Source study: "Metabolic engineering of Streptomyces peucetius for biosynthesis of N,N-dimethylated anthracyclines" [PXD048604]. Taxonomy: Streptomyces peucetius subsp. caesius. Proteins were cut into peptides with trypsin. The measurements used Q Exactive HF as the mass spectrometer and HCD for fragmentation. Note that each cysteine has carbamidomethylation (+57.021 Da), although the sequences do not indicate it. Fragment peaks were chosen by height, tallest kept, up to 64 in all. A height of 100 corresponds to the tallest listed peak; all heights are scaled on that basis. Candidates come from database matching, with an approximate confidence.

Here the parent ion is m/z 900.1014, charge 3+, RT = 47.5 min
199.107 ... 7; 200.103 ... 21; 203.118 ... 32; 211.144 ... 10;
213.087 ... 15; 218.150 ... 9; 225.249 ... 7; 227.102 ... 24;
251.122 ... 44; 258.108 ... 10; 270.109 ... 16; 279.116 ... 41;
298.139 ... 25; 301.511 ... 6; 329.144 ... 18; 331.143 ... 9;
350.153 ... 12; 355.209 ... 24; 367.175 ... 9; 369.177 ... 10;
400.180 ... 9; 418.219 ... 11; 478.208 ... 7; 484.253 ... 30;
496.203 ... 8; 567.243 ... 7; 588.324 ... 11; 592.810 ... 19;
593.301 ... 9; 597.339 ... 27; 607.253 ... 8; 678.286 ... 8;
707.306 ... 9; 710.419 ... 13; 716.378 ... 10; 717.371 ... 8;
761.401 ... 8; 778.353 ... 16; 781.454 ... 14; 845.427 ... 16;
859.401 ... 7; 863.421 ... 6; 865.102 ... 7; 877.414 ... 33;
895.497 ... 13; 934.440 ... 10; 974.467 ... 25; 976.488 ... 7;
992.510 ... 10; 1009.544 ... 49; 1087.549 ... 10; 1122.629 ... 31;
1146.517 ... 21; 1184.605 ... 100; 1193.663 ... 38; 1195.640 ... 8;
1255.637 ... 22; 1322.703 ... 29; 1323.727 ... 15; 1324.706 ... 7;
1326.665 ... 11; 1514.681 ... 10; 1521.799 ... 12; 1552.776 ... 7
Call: THGAGPADAVGPDPEAAPIEEQGLGWR [confident, 99%]
Formula: C117H176N34O40 | Matched intensity: 39% | Protein: Catalase-peroxidase (katG, A0ABY6IGL7) | Protein's organism: Streptomyces peucetius
Assignments:
1184.61 → y10
877.41 → b10
298.14 → int PEA
974.47 → y8
1255.64 → y11
1146.52 → b13
592.81 → y10++
778.35 → b9
270.11 → int GPD
845.43 → y7
1326.67 → y12
588.32 → y5
418.22 → y3
934.44 → b11
716.38 → y6
1087.55 → y9
369.18 → int VGPD
1514.68 → b17
258.11 → int ADA
367.18 → b4
707.31 → b8
1552.78 → y14
859.40 → b10-H2O
Further peaks fit a co-eluting peptide: FMAQEAINNALIEHAK, charge 2, m/z 900.46; its peaks: y2 218.15, b2 279.12, b3 350.15, y3 355.21, b4 478.21, y4 484.25, y5 597.34, b5 607.25, y6 710.42, y7 781.45, y8 895.50, y9 1009.54, y10 1122.63, y11 1193.66, y12 1322.70, y14 1521.80